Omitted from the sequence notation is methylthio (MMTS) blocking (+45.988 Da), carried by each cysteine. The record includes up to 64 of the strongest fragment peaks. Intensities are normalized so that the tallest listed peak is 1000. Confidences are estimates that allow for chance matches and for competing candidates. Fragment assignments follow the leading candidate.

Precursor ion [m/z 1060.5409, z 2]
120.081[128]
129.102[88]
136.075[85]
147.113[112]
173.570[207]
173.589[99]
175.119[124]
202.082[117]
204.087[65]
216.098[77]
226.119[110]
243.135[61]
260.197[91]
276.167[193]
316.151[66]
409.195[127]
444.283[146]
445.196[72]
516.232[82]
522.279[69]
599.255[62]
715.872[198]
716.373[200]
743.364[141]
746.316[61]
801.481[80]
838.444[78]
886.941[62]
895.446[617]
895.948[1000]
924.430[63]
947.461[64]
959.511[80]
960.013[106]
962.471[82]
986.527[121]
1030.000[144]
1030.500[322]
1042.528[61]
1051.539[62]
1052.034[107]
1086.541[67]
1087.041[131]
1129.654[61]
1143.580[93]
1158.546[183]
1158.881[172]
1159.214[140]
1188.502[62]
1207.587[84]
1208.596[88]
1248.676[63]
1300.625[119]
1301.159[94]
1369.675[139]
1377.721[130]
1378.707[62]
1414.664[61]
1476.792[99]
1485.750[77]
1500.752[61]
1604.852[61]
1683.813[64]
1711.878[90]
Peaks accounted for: 147.113 y1+ +K | 260.197 y2+ +L | 409.195 y3+ +C | 522.279 y4+ +L | 1248.676 y10+ | 1377.721 y11+ +E | 1476.792 y12+ +V | 1604.852 y13+ +Q | 838.444 y14++ +A | 959.511 y16++ +LE | 316.151 b3+ +SDL | 445.196 b4+ +E | 516.232 b5+ +A | 743.364 b7+ +QV | 1711.878 b15+ | 129.102 y1-H2O+ | 1051.539 prec-H2O++ | 1052.034 prec-NH3++ | 960.013 y16++ isotope
Sequence: SDLEAQVESLRQELLCLK 0.99
Modified residues: only the fixed ones
Chemical formula: C89H154N24O31S2
Calculated mass: 2119.0653 Da
Mass error: +0.9 ppm
Bond coverage: 11 of 17
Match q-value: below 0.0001
Observed mass: 2119.067 Da
Residues the ladder does not order: S1-D2, S9-L14

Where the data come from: Origin (species): Mus musculus. Conditions of this sample: material: lacrimal gland; strain: BALB/c; health: healthy control; time: 38 weeks of age; extract: urea lysate, S-Trap tryptic digest. Cleavage enzyme: trypsin. How were the spectra acquired? On Orbitrap Fusion ETD, using HCD.